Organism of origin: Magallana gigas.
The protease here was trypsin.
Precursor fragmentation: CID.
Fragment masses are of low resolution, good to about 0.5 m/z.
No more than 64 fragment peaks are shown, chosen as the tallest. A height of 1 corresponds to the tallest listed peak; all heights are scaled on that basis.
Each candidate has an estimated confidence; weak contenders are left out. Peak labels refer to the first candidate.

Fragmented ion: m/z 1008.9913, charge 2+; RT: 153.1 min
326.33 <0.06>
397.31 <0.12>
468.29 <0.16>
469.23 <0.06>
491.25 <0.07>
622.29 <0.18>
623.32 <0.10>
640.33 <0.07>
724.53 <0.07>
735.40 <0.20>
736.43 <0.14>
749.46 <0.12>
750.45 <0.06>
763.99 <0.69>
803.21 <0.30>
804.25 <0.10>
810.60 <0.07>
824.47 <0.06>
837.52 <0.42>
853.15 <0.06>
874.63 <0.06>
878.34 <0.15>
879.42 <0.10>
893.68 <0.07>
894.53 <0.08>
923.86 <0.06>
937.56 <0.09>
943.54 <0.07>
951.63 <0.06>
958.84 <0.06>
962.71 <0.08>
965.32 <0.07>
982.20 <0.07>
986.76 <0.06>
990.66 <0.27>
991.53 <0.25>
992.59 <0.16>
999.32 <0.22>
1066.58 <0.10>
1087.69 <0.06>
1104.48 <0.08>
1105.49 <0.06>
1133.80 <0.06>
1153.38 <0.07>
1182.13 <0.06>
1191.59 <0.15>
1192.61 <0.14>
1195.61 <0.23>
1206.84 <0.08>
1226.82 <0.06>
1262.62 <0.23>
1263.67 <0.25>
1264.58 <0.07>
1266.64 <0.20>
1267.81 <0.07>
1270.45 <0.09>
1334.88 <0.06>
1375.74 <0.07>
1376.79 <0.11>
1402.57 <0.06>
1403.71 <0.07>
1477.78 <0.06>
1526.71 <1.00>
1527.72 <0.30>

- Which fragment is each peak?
  y13 1526.71, y13^2 763.99, y14^2 837.52, y13 iso1 1527.72, y10 1195.61, y11 1266.64, y9 1066.58, y8 937.56, y6 724.53, y11 iso1 1267.81, b3-18 326.33, b8 951.63

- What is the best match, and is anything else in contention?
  {"ETLFPYAEENVESFLTK": "99%"}

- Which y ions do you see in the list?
  y6, y8, y9, y10, y11, y13 and y14.

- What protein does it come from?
  Enolase-phosphatase E1 (CGI_10004564, K1PQI4), residues 39 to 55; the same sequence is also encoded elsewhere (other genes: 1).

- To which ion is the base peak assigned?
  The peak at m/z 1526.71 is y13: the last 13 residues (PYAEENVESFLTK), charge 1+.